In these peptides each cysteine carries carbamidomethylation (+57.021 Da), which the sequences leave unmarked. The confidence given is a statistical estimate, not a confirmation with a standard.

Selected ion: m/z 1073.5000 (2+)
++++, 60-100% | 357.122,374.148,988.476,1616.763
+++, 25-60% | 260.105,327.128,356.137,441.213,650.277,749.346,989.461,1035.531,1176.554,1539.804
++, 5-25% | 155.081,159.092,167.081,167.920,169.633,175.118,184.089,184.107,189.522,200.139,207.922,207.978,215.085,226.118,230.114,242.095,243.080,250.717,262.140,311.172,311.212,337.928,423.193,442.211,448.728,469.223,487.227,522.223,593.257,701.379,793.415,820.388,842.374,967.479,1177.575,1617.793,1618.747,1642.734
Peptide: QMNIPGGDR(+0.98)STPAAVGAMEDK
Conf.: 99%
Could also be: none
Formula: C87H144N26O33S2
Monoisotopic mass: 2144.9831 Da
Mass error: +1.1 ppm
Matched intensity: 57%
Cleavages seen: 11 of 20
From protein: Testin (TES, Q9UGI8)
Position in protein: 205-225
Measured neutral mass: 2144.985 Da
Order taken from the database: Q1-M2, P5-R9, S10-T11, P12-A13, M18-E19, D20-K21
Fragment matches:
  155.081 int(PG)
  242.095 b2-H2O
  243.080 b2-NH3
  260.105 b2
  262.140 y2
  327.128 int(PGGD)
  356.137 b3-H2O
  357.122 b3-NH3
  374.148 b3
  469.223 b4-H2O
  487.227 b4
  522.223 y4
  593.257 y5
  650.277 y6
  749.346 y7
  820.388 y8
  988.476 y10
  1176.554 y12
  1642.734 y17-NH3

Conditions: Species sampled: Homo sapiens. The sample: material: colon mucosa biopsy (sigmoid); clinical group: healthy control; method: nanoLC C18, Q Exactive Plus, positive DDA, label-free. The peptides come from proteins digested with trypsin. Ion dissociation was performed by HCD.